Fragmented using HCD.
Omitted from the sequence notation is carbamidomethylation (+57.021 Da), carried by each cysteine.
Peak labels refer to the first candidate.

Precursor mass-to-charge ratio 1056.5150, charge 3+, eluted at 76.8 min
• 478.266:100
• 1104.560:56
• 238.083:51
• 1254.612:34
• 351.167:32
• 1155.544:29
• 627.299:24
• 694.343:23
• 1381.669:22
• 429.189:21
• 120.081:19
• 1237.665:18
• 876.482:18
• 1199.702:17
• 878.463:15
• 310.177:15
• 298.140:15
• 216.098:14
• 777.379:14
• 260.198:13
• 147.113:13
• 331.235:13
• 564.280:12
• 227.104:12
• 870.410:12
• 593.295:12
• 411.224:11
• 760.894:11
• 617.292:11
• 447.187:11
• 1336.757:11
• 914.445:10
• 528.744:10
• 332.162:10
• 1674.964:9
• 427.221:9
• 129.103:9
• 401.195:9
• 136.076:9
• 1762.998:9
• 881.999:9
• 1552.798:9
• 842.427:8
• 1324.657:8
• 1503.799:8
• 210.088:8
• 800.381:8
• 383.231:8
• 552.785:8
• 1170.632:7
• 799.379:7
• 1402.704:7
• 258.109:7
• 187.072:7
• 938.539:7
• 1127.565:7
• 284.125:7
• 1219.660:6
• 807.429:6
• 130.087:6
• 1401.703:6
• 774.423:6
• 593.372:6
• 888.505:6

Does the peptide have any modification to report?
No modification to report.

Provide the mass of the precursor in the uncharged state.
3166.523 Da [(m/z − 1.00728) × 3].

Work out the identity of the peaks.
| m/z | ion |
|---|---|
| 147.113 | y1 +K |
| 310.177 | y2 +Y |
| 478.266 | y4 +PA |
| 593.295 | y5 +D |
| 694.343 | y6 +T |
| 807.429 | y7 +I |
| 878.463 | y8 +A |
| 1104.560 | y10 +PE |
| 552.785 | y10^2+ |
| 1324.657 | y12 +GY |
| 1381.669 | y13 +G |
| 429.189 | b4 |
| 799.379 | b8 |
| 870.410 | b9 +A |
| 528.744 | b11^2+ +GE |
| 1155.544 | b12 +V |
| 1254.612 | b13 +V |
| 129.103 | y1-18 |
| 130.087 | y1-17 |
| 298.140 | b6-18^2+ |
| 800.381 | b16-17^2+ |
| 401.195 | a4 |
| 187.072 | internal-GE |
| 216.098 | internal-NT |
| 227.104 | internal-PE |
| 258.109 | internal-AGE |
| 284.125 | internal-DPA |
| 332.162 | internal-PAY |
| 411.224 | internal-PEAI |
| 427.221 | internal-ITDP |
| 447.187 | internal-GYPE |
| 627.299 | internal-PEAITD |
| 120.081 | imm(F) |
| 136.076 | imm(Y) |

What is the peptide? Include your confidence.
SFGHPSSVAGEVVFNTGLGGYPEAITDPAYK
Confidence in the match: 99%
Other candidates: none in contention